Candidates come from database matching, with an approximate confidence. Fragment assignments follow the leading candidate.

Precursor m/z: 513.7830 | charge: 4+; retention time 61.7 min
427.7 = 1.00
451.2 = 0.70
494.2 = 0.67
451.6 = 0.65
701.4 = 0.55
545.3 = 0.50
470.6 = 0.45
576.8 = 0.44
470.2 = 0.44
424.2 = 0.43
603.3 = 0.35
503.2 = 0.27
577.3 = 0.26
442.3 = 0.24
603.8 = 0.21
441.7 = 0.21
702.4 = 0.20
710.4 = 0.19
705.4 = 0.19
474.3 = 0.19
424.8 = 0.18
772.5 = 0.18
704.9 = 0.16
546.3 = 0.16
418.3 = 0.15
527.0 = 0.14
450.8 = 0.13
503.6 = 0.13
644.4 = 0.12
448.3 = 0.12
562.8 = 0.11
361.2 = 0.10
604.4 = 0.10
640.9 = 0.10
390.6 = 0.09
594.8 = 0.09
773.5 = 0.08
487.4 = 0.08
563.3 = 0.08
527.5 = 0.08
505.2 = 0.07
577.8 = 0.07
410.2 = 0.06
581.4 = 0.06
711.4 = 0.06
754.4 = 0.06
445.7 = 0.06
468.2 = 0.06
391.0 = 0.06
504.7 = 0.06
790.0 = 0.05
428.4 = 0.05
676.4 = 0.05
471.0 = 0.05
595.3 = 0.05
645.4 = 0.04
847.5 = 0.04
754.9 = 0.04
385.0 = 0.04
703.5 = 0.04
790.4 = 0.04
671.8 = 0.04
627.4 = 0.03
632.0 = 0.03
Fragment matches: y2+ = 361.2 | y3+ = 474.3 | y4+ = 545.3 | y5+ = 644.4 | y6+ = 701.4 | y7+ = 772.5 | y8++ = 450.8 | y11++ = 603.3 | y12++ = 671.8 | b1+ = 468.2 | b2+ = 581.4 | b3+ = 710.4 | b4+ = 847.5 | b4++ = 424.2 | b7++ = 576.8 | b8++ = 640.9 | b8+++ = 427.7 | b9++ = 676.4 | b9+++ = 451.6 | b10++ = 704.9 | b10+++ = 470.6 | b12++ = 790.0 | y5-NH3+ = 627.4 | b2-H2O+ = 563.3 | y4+ isotope = 546.3 | y5+ isotope = 645.4 | y6+ isotope = 702.4 | b3+ isotope = 711.4 | y7+ isotope = 773.5
Putative peptide: (tmtpro)-YIEHPAHQAGVALWR (confidence 99%)
Mods: a TMTpro tag on the N-terminus | Monoisotopic mass: 2051.1026 Da | Error: +0.2 ppm | Intensity explained: 55% | Cleavages seen: 11 of 14 | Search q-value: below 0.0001 | From protein: Dabb (KY5_3928, A0A291QBR5) | Species: Streptomyces formicae | Neutral mass: 2051.103 Da

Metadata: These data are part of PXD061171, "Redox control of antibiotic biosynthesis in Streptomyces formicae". Species: Streptomyces formicae. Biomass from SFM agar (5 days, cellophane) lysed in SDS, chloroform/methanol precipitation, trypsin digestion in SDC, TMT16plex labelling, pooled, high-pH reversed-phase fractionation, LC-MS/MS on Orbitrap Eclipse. Experimental condition: material: whole-cell biomass; medium: SFM agar; time: 5 days growth. The peptides come from proteins digested with trypsin. The instrument in this experiment was Orbitrap Eclipse; ions were fragmented by CID. MS2 resolution: low (0.5 m/z tolerance).